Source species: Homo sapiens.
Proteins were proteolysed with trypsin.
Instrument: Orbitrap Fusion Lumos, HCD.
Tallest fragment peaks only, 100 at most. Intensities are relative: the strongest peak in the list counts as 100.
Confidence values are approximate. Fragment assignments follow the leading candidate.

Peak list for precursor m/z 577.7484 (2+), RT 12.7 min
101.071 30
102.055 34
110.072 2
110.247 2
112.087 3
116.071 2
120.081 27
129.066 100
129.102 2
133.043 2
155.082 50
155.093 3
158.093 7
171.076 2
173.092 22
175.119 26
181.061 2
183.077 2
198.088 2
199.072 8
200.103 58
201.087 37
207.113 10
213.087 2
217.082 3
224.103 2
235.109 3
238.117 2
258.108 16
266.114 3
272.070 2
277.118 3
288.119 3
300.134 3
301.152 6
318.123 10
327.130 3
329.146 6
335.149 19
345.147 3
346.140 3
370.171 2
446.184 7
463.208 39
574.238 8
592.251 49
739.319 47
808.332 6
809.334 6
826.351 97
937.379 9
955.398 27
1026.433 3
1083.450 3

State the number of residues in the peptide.
Its length is 10 residues.

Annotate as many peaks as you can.
  175.12 y1 +R
  335.15 y2 +C(cam)
  463.21 y3 +Q
  592.25 y4 +E
  739.32 y5 +F
  826.35 y6 +S
  955.40 y7 +E
  1026.43 y8 +A
  1083.45 y9 +G
  129.07 b2 +AG
  200.10 b3 +A
  329.15 b4 +E
  158.09 y1-NH3
  318.12 y2-NH3
  446.18 y3-NH3
  574.24 y4-H2O
  937.38 y7-H2O
  101.07 a2
  301.15 a4
  173.09 int(AE-CO)
  183.08 int(AE-H2O)
  199.07 int(ES-H2O)
  201.09 int(AE)
  207.11 int(SF-CO)
  217.08 int(ES)
  235.11 int(SF)
  258.11 int(EQ)
  277.12 int(FE)
  288.12 int(AES)
  102.06 Imm-E
  112.09 Imm-R-NH3
  120.08 Imm-F
  133.04 Imm-C(cam)

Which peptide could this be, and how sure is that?
AGAESFEQC(cam)R
Certainty: confident

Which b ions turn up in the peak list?
b2, b3 and b4.

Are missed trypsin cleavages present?
None were missed.